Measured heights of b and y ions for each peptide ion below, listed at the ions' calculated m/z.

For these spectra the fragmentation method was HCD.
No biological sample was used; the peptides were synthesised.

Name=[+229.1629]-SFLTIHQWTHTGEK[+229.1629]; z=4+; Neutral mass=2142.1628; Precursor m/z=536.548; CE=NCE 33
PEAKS
	281.674 : 200 = y3++
	317.202 : 400 = b1+
	332.197 : 800 = y4++
	376.276 : 7798 = y1+
	400.727 : 1700 = y5++
	451.251 : 1000 = y6++
	451.568 : 3899 = y9+++
	464.271 : 2600 = b2+
	464.776 : 2500 = b6++
	489.263 : 700 = y10+++
	494.268 : 1300 = b10+++
	505.318 : 3000 = y2+
	527.951 : 1500 = b11+++
	528.806 : 4399 = b7++
	544.290 : 1899 = y7++
	546.958 : 700 = b12+++
	562.340 : 10000 = y3+
	577.355 : 3201 = b3+
	589.972 : 500 = b13+++
	608.320 : 2500 = y8++
	621.845 : 900 = b8++
	663.387 : 7500 = y4+
	672.369 : 2500 = b9++
	676.849 : 4099 = y9++
	678.402 : 6802 = b4+
	733.391 : 500 = y10++
	740.899 : 900 = b10++
	783.915 : 400 = y11++
	791.486 : 3301 = b5+
	800.446 : 700 = y5+
	901.494 : 500 = y6+
	928.545 : 500 = b6+
	1087.573 : 400 = y7+
$$$$

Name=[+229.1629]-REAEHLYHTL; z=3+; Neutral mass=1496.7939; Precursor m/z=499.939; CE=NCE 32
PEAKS
	132.102 : 500 = y1+
	193.639 : 100 = b1++
	233.150 : 3101 = y2+
	258.161 : 300 = b2++
	293.679 : 100 = b3++
	358.200 : 1100 = b4++
	370.208 : 700 = y3+
	426.730 : 4199 = b5++
	483.272 : 8599 = b6++
	564.804 : 10000 = b7++
	633.333 : 2400 = b8++
	715.394 : 300 = b4+
	852.453 : 400 = b5+
	965.537 : 300 = b6+
	1128.600 : 700 = b7+
$$$$

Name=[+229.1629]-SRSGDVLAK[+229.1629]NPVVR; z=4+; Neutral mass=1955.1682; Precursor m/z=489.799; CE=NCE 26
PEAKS
	175.119 : 5000 = y1+
	366.696 : 10000 = b5++
	496.296 : 5000 = b10+++
	612.903 : 10000 = y9++
$$$$

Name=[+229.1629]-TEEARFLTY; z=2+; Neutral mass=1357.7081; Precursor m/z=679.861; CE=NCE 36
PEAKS
	182.081 : 2439 = y1+
	283.129 : 3779 = y2+
	331.218 : 1586 = b1+
	408.724 : 5977 = b5++
	460.260 : 2683 = b2+
	482.258 : 1830 = b6++
	538.801 : 2927 = b7++
	589.303 : 10000 = b3+
	660.340 : 2683 = b4+
	699.382 : 610 = y5+
	770.420 : 6831 = y6+
	899.462 : 3416 = y7+
	963.510 : 488 = b6+
	1028.505 : 2805 = y8+
$$$$

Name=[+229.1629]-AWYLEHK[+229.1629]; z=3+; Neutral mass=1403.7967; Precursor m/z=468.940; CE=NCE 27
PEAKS
	257.171 : 10000 = y2++
	301.207 : 300 = b1+
	321.692 : 1500 = y3++
	376.276 : 4700 = y1+
	378.234 : 800 = y4++
	459.766 : 200 = y5++
	487.287 : 1300 = b2+
	513.335 : 4600 = y2+
	515.271 : 1500 = b6++
	552.806 : 200 = y6++
	642.377 : 1600 = y3+
	650.350 : 3601 = b3+
	755.461 : 200 = y4+
	763.434 : 1700 = b4+
	892.477 : 2000 = b5+
$$$$

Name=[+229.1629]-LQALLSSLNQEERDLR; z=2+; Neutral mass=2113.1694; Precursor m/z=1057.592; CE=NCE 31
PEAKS
	175.119 : 1300 = y1+
	288.203 : 10000 = y2+
	343.254 : 1300 = b1+
	403.230 : 500 = y3+
	471.313 : 800 = b2+
	542.350 : 500 = b3+
	559.331 : 700 = y4+
	655.434 : 1000 = b4+
	688.374 : 700 = y5+
	768.518 : 800 = b5+
	822.439 : 300 = y14++
	855.550 : 400 = b6+
	886.469 : 300 = y15++
	913.994 : 1000 = b14++
	970.536 : 700 = b15++
	1346.666 : 300 = y11+
	1426.810 : 500 = b11+
	1459.750 : 200 = y12+
	1555.853 : 500 = b12+
	1711.954 : 200 = b13+
	1771.930 : 200 = y15+
	1826.981 : 3799 = b14+
	1940.065 : 200 = b15+
$$$$

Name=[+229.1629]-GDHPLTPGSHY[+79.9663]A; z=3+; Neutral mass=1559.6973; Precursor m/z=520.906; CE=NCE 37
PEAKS
	270.142 : 1899 = b3++
	318.669 : 800 = b4++
	333.085 : 300 = y2+
	356.129 : 700 = y6++
	375.211 : 600 = b5++
	402.219 : 5801 = b2+
	406.652 : 200 = y7++
	425.735 : 700 = b6++
	470.144 : 1500 = y3+
	474.261 : 200 = b7++
	539.278 : 10000 = b3+
	546.288 : 200 = b9++
	557.176 : 500 = y4+
	614.197 : 1200 = y5+
	711.250 : 4199 = y6+
	749.414 : 300 = b5+
	812.297 : 1300 = y7+
	850.462 : 300 = b6+
	925.382 : 200 = y8+
$$$$

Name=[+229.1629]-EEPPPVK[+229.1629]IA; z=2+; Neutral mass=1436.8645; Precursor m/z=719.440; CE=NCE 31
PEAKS
	359.213 : 2300 = b1+
	427.289 : 700 = y6++
	475.815 : 900 = y7++
	488.255 : 8101 = b2+
	560.397 : 700 = y3+
	585.308 : 1500 = b3+
	618.374 : 3501 = b7++
	674.916 : 3000 = b8++
	756.518 : 1200 = y5+
	853.571 : 2800 = y6+
	878.482 : 600 = b6+
	950.624 : 10000 = y7+
	1079.666 : 1000 = y8+
$$$$

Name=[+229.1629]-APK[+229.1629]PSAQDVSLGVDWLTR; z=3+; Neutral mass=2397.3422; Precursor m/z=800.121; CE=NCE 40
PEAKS
	175.119 : 3501 = y1+
	276.167 : 700 = y2+
	301.207 : 5098 = b1+
	378.263 : 1801 = b3++
	389.251 : 600 = y3+
	398.260 : 300 = b2+
	470.305 : 1100 = b5++
	505.824 : 900 = b6++
	569.853 : 1100 = b7++
	575.330 : 10000 = y4+
	627.366 : 8599 = b8++
	676.901 : 1600 = b9++
	690.357 : 700 = y5+
	720.417 : 2300 = b10++
	755.518 : 600 = b3+
	776.959 : 700 = b11++
	789.425 : 400 = y6+
	805.469 : 1300 = b12++
	822.423 : 100 = y15++
	846.447 : 2100 = y7+
	855.004 : 300 = b13++
	912.517 : 1500 = b14++
	939.603 : 200 = b5+
	959.531 : 1000 = y8+
	1001.052 : 200 = y16++
	1005.557 : 100 = b15++
	1010.640 : 100 = b6+
	1046.563 : 2400 = y9+
	1049.578 : 1600 = y17++
	1112.623 : 300 = b17++
	1138.698 : 100 = b7+
	1145.631 : 2900 = y10+
	1253.725 : 400 = b8+
	1260.658 : 1000 = y11+
	1388.717 : 400 = y12+
	1459.754 : 300 = y13+
	1546.786 : 200 = y14+
	1643.839 : 1801 = y15+
$$$$

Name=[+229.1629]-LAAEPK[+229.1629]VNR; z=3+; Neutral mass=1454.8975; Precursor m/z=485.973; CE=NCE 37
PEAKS
	175.119 : 8398 = y1+
	289.162 : 800 = y2+
	343.254 : 2900 = b1+
	388.230 : 700 = y3+
	414.291 : 3501 = b2+
	421.774 : 8101 = y5++
	485.328 : 5200 = b3+
	521.814 : 2000 = y7++
	534.845 : 5498 = b6++
	557.333 : 4500 = y8++
	584.379 : 1300 = b7++
	614.371 : 10000 = b4+
	641.400 : 4700 = b8++
	711.424 : 500 = b5+
	842.541 : 3101 = y5+
	971.584 : 900 = y6+
	1042.621 : 1400 = y7+
	1113.658 : 1600 = y8+
$$$$

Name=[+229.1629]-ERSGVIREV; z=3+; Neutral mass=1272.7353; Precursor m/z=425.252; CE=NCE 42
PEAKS
	118.086 : 2000 = y1+
	247.129 : 300 = y2+
	258.161 : 5801 = b2++
	258.661 : 1500 = y4++
	301.677 : 900 = b3++
	330.187 : 4700 = b4++
	359.213 : 3999 = b1+
	379.722 : 7598 = b5++
	380.222 : 3000 = y7++
	403.230 : 3000 = y3+
	436.264 : 4099 = b6++
	458.272 : 800 = y8++
	514.314 : 300 = b7++
	515.314 : 500 = b2+
	516.314 : 10000 = y4+
	615.382 : 2000 = y5+
	659.367 : 700 = b4+
	672.404 : 3201 = y6+
	758.436 : 1600 = b5+
	759.436 : 3201 = y7+
	871.520 : 500 = b6+
$$$$